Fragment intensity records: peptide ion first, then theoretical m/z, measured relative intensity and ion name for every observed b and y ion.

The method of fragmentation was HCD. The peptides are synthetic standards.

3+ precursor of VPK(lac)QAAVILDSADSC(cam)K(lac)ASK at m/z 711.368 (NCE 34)
525.303=100 b4,
147.113=51 y1,
766.446=44 b7,
197.128=39 b2,
879.530=34 b8,
992.614=25 b9,
397.245=24 b3,
768.882=16 y14^2,
667.377=15 b6

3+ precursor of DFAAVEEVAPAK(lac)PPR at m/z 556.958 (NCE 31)
737.430=100 y6,
369.219=97 y6^2,
369.224=97 y3,
175.119=37 y1,
405.177=26 b4,
263.103=26 b2,
640.378=20 y5,
762.330=19 b7,
334.140=18 b3,
808.468=15 y7,
569.341=14 y4,
504.245=13 b5,
404.737=10 y7^2,
272.172=10 y2,
861.399=6 b8,
907.536=5 y8,
633.288=4 b6,
320.692=3 y5^2,
668.367=3 y12^2,
932.436=3 b9,
583.314=2 y10^2,
1036.579=2 y9,
285.174=1 y4^2,
632.848=1 y11^2,
1029.489=1 b10,
1165.621=1 y10

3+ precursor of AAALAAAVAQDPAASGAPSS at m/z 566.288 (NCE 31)
290.135=100 y3,
214.119=61 b3,
398.240=37 b5,
327.203=32 b4,
143.081=26 b2,
540.314=24 b7,
469.277=20 b6,
639.382=18 b8,
106.050=17 y1,
418.193=14 y5,
193.082=12 y2,
710.420=11 b9,
744.352=11 y9,
953.505=10 b11,
859.379=4 y10,
1192.632=2 b14,
1407.723=2 b17,
1058.475=1 y12,
1121.595=1 b13,
838.478=1 b10